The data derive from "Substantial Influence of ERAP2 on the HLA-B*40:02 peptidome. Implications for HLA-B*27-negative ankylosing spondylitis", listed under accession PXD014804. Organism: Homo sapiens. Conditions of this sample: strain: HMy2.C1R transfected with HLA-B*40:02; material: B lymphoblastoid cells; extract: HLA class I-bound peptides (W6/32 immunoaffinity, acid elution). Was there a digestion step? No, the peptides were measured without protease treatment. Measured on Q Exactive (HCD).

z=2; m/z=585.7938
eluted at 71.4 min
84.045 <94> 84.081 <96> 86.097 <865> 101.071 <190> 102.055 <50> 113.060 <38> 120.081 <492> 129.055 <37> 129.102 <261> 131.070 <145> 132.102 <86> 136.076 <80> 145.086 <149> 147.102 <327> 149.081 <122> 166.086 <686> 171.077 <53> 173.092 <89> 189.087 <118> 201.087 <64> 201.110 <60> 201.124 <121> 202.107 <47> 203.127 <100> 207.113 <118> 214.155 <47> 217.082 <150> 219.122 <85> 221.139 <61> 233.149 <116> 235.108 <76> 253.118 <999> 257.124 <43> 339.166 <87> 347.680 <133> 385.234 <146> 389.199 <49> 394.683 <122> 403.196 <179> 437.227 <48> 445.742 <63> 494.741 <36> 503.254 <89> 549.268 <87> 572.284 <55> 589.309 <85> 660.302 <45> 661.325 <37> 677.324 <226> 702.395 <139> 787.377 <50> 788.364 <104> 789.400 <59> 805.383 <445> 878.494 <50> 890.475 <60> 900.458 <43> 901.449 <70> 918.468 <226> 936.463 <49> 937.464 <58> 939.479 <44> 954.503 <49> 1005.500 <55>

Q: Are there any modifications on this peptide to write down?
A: No, none to report.

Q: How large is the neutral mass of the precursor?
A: 1169.573 Da, obtained as 2 × (m/z − 1.00728).

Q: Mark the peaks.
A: 166.09 [y1 +F]; 253.12 [y2 +S]; 954.50 [y8]; 217.08 [b2 +SE]; 549.27 [b5 +KGF]; 677.32 [b6 +Q]; 339.17 [b6++]; 805.38 [b7 +Q]; 403.20 [b7++]; 918.47 [b8 +I]; 1005.50 [b9 +S]; 503.25 [b9++]; 235.11 [y2-H2O]; 660.30 [b6-NH3]; 787.38 [b7-H2O]; 788.36 [b7-NH3]; 394.68 [b7-NH3++]; 900.46 [b8-H2O]; 901.45 [b8-NH3]; 494.74 [b9-NH3++]; 189.09 [a2]; 890.48 [a8]; 201.12 [internal IS]; 257.12 [internal QQ]; 84.05 [Imm-E-H2O]; 84.08 [Imm-K-NH3]; 86.10 [Imm-L/I]; 101.07 [Imm-Q]; 102.06 [Imm-E]; 120.08 [Imm-F]

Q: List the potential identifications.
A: SEKGFQQISF
Assignment confidence: 0.99

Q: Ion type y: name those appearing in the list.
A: y1, y2 and y8.

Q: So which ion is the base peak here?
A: The identity of the m/z 253.118 peak is y2: the last 2 residues (SF), charge 1+.

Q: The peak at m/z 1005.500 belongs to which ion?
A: The peak at m/z 1005.500 comes from b9, that is, the first 9 residues (SEKGFQQIS), charge 1+.